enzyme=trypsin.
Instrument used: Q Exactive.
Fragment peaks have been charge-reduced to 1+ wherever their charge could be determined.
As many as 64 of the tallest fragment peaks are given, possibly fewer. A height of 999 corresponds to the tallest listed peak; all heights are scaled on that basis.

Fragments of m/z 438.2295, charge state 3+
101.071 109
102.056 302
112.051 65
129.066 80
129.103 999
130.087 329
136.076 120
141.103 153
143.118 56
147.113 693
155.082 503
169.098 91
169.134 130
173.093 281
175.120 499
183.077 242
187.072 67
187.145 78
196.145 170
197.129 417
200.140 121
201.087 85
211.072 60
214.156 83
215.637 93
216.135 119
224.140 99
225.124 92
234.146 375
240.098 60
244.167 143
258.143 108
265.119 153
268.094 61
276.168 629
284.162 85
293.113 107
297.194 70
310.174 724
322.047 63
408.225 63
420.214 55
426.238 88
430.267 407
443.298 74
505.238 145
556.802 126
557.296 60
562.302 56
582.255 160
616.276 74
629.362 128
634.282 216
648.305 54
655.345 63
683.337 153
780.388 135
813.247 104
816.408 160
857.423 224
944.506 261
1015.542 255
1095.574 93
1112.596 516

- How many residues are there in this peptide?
  The peptide has 12 residues.

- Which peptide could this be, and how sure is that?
  EAPAKEQEPVSK
Conf.: 99%
Not ruled out: none in contention

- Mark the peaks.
  m/z 101.071: Imm-Q
m/z 102.056: a1
m/z 129.103: y1-H2O
m/z 130.087: y1-NH3
m/z 147.113: y1
m/z 173.093: a2
m/z 183.077: b2-H2O
m/z 201.087: b2
m/z 215.637: y4^2+
m/z 216.135: y2-H2O
m/z 234.146: y2
m/z 284.162: internal PVS
m/z 297.194: internal PAK
m/z 426.238: internal PAKE
m/z 430.267: y4
m/z 556.802: y10^2+
m/z 683.337: internal PAKEQE
m/z 816.408: y7
m/z 944.506: y8
m/z 1015.542: y9
m/z 1095.574: y10-NH3
m/z 1112.596: y10

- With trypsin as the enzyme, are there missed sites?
  1 missed, following K5.

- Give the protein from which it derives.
  Zinc finger protein 280D (ZNF280D, Q6N043), residues 742 to 753.

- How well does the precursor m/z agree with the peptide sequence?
  By calculation the m/z is 438.2296, which means an error of -0.3 ppm.